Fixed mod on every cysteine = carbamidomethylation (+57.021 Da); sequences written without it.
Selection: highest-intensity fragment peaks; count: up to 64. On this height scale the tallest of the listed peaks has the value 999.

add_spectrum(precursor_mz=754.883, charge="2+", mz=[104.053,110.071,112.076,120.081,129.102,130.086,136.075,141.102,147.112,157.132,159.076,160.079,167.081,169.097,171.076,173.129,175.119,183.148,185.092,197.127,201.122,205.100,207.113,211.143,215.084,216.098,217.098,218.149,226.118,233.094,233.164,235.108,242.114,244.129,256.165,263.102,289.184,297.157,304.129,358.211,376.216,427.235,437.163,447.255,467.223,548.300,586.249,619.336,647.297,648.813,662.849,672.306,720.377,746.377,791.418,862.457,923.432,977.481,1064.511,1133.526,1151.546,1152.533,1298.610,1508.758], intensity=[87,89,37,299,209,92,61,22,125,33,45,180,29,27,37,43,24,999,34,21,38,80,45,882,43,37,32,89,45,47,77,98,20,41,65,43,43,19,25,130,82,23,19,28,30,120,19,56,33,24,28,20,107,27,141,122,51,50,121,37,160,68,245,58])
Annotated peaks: [(147.112, "y1"), (218.149, "y2"), (289.184, "y3"), (376.216, "y4"), (447.255, "y5"), (548.300, "y6"), (619.336, "y7"), (720.377, "y8"), (791.418, "y9"), (862.457, "y10"), (977.481, "y11"), (1064.511, "y12"), (1151.546, "y13"), (1298.610, "y14"), (211.143, "b2"), (358.211, "b3"), (647.297, "b6"), (1133.526, "b12"), (129.102, "y1-H2O"), (130.086, "y1-NH3"), (201.122, "y2-NH3"), (427.235, "b4-H2O"), (183.148, "a2"), (159.076, "int AS"), (207.113, "int FS-CO"), (226.118, "int AAT-H2O"), (235.108, "int FS"), (244.129, "int AAT"), (437.163, "int FSSD"), (120.081, "Imm-F")]
Assignment: PLFSSDAATATASAAK, confident, 99%
Modified residues: none
Formula: C65H105N17O24
Calculated monoisotopic mass: 1507.7518 Da
Precursor neutral mass: 1507.751 Da

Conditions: Cleavage enzyme: trypsin. Measured on Q Exactive. Fragment peaks have been charge-reduced to 1+ wherever their charge could be determined.